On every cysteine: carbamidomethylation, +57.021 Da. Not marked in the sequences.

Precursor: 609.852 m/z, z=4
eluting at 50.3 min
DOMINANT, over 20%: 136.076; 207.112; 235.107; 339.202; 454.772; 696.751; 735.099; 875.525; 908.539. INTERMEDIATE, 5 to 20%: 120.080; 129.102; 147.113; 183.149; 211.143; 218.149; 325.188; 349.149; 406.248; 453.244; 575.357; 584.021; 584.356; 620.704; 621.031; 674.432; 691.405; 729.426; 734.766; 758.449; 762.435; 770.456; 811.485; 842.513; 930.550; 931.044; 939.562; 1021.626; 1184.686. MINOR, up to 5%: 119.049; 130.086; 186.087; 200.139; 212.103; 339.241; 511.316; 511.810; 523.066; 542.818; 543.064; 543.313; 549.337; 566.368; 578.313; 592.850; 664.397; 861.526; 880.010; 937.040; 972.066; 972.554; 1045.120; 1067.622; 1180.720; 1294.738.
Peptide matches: {"YANPLQPLKNIYLPHVMLLAK": "confident"}
Theoretical neutral mass: 2435.3763 Da
Explained intensity: 86%
Backbone bonds with an ion: 15 of 20
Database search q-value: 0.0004
Residues the ladder does not order: P7-L8, K9-I11, M17-L19
Peaks accounted for: y1 at 147.113, y2 at 218.149, y5 at 575.357, y6 at 674.432, y7 at 811.485, y7^2 at 406.248, y8 at 908.539, y8^2 at 454.772, y9 at 1021.626, y9^2 at 511.316, y10 at 1184.686, y10^2 at 592.850, y13^2 at 770.456, y15^2 at 875.525, y15^3 at 584.021, y16^2 at 939.562, y17^3 at 664.397, y18^3 at 696.751, y19^3 at 734.766, y20^3 at 758.449, b2 at 235.107, b3 at 349.149, y1-H2O at 129.102, y1-NH3 at 130.086, y2-H2O at 200.139, y16-NH3^2 at 931.044, a2 at 207.112, int(PL-CO) at 183.149, int(AN) at 186.087, int(PL) at 211.143, int(NP) at 212.103, int(NPL) at 325.188, int(PLQ) at 339.202, int(PLK) at 339.241, int(NPLQ) at 453.244, int(PLQPL) at 549.337, int(PLKNI) at 566.368, int(PHVML) at 578.313, int(PHVMLL) at 691.405, int(PLKNIY) at 729.426, imm Y at 136.076, y9^2 isotope at 511.810, y15^3 isotope at 584.356, y19^3 isotope at 735.099

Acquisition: The sample: run type: standard; material: synthetic tryptic peptide pool. Acquisition details: instrument Orbitrap Fusion ETD, fragmentation HCD. Material: synthetic peptides.